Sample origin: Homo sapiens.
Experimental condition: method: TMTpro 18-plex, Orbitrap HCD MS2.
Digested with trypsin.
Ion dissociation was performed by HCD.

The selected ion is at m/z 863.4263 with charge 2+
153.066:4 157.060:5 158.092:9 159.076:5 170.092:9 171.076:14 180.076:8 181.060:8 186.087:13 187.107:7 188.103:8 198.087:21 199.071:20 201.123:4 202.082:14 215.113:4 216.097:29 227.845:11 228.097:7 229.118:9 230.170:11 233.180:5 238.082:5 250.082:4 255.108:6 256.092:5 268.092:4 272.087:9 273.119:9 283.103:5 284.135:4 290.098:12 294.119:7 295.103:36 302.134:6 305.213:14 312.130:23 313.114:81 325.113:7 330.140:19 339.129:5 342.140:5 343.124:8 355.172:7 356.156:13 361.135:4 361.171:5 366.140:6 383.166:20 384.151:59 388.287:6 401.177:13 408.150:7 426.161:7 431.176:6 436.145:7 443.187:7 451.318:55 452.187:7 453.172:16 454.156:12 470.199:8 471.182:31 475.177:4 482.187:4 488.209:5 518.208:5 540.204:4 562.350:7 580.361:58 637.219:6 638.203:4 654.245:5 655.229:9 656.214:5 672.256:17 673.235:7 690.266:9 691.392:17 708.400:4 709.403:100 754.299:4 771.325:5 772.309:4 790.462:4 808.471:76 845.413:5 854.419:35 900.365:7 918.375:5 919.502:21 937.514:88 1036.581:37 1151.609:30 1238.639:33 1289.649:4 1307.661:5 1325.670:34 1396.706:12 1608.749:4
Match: QSNASSDVEVEEK[+304.2071] [near certain]
Mods: a TMTpro tag on K13
Chemical formula: C64[13C]7H117N17[15N]2O30
Theoretical neutral mass: 1724.8389 Da
Error: -0.5 ppm
Cleavages seen: 11 of 12
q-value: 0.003
Protein: PC4 and SFRS1-interacting protein (PSIP1, O75475)
Location: 101-113
Protein's organism: Homo sapiens
Precursor neutral mass: 1724.838 Da
Order taken from the database: Q1-S2
Marked peaks: 158.092 [int NA-28], 159.076 [int AS], 186.087 [int NA], 188.103 [a2], 198.087 [b2-18], 199.071 [b2-17], 201.123 [int VE-28], 202.082 [int SN], 216.097 [b2], 229.118 [int VE], 255.108 [int SNA-18], 272.087 [int SSD-18], 273.119 [int SNA], 290.098 [int SSD], 302.134 [int SDV], 305.213 [whole tag], 312.130 [b3-18], 313.114 [b3-17], 330.140 [b3], 361.135 [int ASSD], 383.166 [b4-18], 384.151 [b4-17], 401.177 [b4], 431.176 [int SDVE], 451.318 [y1], 470.199 [b5-18], 471.182 [b5-17], 488.209 [b5], 562.350 [y2-18], 580.361 [y2], 672.256 [b7-18], 673.235 [b7-17], 690.266 [b7], 691.392 [y3-18], 709.403 [y3], 771.325 [b8-18], 772.309 [b8-17], 790.462 [y4-18], 808.471 [y4], 854.419 [prec-18^2], 900.365 [b9-18], 918.375 [b9], 919.502 [y5-18], 937.514 [y5], 1036.581 [y6], 1151.609 [y7], 1238.639 [y8], 1307.661 [y9-18], 1325.670 [y9], 1396.706 [y10]